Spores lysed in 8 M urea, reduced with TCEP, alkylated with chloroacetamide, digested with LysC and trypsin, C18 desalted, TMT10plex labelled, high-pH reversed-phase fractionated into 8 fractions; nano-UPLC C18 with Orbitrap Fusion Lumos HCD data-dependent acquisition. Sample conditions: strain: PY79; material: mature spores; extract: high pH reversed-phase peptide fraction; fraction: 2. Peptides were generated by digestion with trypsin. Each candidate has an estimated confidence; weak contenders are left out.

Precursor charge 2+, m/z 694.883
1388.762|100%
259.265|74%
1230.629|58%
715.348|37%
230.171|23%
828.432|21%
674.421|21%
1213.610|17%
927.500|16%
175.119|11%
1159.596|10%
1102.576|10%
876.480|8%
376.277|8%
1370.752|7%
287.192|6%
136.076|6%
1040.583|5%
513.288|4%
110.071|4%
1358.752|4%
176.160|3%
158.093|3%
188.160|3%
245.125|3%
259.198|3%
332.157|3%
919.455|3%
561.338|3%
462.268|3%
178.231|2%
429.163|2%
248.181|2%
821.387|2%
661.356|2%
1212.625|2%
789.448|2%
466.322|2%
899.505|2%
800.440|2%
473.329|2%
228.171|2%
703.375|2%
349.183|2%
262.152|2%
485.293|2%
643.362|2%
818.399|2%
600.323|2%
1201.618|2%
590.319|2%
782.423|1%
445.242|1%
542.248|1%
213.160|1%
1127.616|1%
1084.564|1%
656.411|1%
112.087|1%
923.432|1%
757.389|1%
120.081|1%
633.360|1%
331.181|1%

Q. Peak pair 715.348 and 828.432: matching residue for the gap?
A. The gap comes to 113.084. The residue that fits is leucine or isoleucine (L/I), residue mass 113.084.

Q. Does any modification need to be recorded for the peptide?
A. Yes, as follows: a TMT 6/10/11-plex tag on the N-terminus.

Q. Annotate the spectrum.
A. 175.119 y1 +R, 262.152 y2 +S, 349.183 y3 +S, 462.268 y4 +L, 561.338 y5 +V, 674.421 y6 +I, 789.448 y7 +D, 876.480 y8 +S, 1102.576 y10 +PE, 287.192 b1 +(tmt)-G, 513.288 b3 +PE, 600.323 b4 +S, 715.348 b5 +D, 828.432 b6 +I, 927.500 b7 +V, 1040.583 b8 +L, 1127.616 b9 +S, 158.093 y1-NH3, 245.125 y2-NH3, 332.157 y3-NH3, 445.242 y4-NH3, 656.411 y6-H2O, 1084.564 y10-H2O, 259.198 a1, 485.293 a3, 800.440 a6, 899.505 a7, 1388.762 precursor, 429.163 internal-PESD, 542.248 internal-PESDI, 112.087 Imm-R-NH3, 230.171 whole tag

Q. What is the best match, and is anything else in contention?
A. {"(tmt)-GPESDIVLSSR": "high"}

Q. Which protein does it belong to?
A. Protein-arginine kinase (mcsB, P37570), residues 19 to 29.